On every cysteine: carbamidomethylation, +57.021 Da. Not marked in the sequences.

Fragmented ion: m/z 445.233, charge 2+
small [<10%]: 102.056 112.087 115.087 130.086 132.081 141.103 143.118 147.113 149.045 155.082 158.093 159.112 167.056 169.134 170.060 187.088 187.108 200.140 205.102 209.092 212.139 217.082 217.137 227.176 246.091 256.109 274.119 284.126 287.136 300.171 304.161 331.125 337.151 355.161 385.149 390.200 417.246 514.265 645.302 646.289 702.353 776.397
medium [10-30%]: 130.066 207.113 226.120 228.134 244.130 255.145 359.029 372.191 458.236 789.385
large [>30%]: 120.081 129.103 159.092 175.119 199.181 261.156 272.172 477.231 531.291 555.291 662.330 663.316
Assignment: GGLMNIER
Match probability: 99%
Modified residues: none; Matched intensity: 16%; Backbone bonds with an ion: 5 of 7; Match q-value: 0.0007; Measured neutral mass: 888.451 Da
Fragment matches: 175.119 (y1); 304.161 (y2); 417.246 (y3); 531.291 (y4); 662.330 (y5); 228.134 (b3); 158.093 (y1-NH3); 287.136 (y2-NH3); 514.265 (y4-NH3); 645.302 (y5-NH3); 200.140 (a3); 102.056 (E immonium); 112.087 (R-NH3 immonium)

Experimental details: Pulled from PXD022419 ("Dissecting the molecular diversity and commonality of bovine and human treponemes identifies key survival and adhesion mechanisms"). Conditions of this sample: material: cell pellet. The digest was prepared with trypsin. Spectrometer: Q Exactive.